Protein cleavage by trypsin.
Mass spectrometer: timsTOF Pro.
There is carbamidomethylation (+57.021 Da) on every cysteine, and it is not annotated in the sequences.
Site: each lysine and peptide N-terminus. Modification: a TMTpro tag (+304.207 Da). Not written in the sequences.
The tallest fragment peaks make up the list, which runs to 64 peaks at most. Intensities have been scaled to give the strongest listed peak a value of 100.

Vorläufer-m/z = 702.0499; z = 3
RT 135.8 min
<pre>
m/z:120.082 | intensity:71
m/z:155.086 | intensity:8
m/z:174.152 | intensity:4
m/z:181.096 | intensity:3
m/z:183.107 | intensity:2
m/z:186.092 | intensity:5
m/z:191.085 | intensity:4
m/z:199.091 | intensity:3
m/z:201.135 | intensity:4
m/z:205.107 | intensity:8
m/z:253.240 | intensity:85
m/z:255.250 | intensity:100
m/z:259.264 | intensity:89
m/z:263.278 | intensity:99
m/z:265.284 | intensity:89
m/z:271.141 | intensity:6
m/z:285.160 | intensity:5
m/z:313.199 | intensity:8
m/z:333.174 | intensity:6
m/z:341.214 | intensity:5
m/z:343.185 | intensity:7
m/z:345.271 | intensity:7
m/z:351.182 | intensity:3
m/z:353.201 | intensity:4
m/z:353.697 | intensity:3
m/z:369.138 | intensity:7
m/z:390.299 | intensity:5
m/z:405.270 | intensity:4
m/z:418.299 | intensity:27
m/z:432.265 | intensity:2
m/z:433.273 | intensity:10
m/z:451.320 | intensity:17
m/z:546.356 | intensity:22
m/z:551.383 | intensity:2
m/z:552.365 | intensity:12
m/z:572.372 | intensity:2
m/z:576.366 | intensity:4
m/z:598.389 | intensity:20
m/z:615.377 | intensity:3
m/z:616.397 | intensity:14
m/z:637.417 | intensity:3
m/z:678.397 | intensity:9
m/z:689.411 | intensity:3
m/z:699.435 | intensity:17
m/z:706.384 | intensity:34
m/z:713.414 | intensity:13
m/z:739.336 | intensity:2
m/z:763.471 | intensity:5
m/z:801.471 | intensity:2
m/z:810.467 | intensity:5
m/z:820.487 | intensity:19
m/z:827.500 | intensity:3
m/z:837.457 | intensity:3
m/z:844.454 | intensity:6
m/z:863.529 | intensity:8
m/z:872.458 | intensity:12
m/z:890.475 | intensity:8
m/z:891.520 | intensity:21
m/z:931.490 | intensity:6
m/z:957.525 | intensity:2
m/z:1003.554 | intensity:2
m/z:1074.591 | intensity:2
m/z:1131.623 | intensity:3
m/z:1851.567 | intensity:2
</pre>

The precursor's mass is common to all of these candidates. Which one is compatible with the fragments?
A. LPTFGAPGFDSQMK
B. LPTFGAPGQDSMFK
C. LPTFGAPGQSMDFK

The answer is C. The counts of b and y ions that match are 6 for A, 8 for B and 10 for C.

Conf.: 99%
Annotation: y1 (451.320) | y2 (598.389) | y3 (713.414) | y4 (844.454) | y5 (931.490) | b1 (418.299) | b3 (616.397) | b4 (763.471) | b5 (820.487) | b6 (891.520) | a1 (390.299) | a6 (863.529) | F immonium (120.082)
Likely interfering peptide: QLCPSLAGFQFTK/3 at m/z 702.40, with b2 (546.356) | y2 (552.365) | y3 (699.435) | b3 (706.384) | b5 (890.475) | b6 (1003.554) | b7 (1074.591)